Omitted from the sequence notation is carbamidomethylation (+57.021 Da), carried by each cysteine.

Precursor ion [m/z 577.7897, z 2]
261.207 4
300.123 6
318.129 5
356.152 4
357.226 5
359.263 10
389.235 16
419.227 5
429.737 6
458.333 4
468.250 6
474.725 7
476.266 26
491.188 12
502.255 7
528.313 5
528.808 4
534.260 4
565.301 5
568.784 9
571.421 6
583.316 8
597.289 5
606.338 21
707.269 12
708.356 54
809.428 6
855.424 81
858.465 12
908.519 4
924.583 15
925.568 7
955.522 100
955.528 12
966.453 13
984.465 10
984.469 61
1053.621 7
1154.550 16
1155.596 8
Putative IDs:
  GIEFMTSELK: firm
Molecular formula: C51H83N11O17S; Theoretical neutral mass: 1153.5689 Da; Mass error: -3.5 ppm; Bonds covered: 5 of 9; Taxon: Akkermansia muciniphila; Cleavage: one end was not made by the enzyme; Order not fixed by the main ion series: G1-I2, M5-T6, E8-K10
Peak labels: y_3 at 389.235, y_4 at 476.266, y_6 at 708.356, y_7 at 855.424, y_8 at 984.469, y_8-H2O at 966.453, p-H2O^2 at 568.784, internal TSE at 318.129

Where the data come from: Derived from Akkermansia muciniphila ATCC BAA-835. The sample: strain: ATCC BAA-835; treatment: monoculture; medium: BHI base medium; material: cell pellet; time: 24 h. Proteins were digested with trypsin. The instrument in this experiment was timsTOF Pro.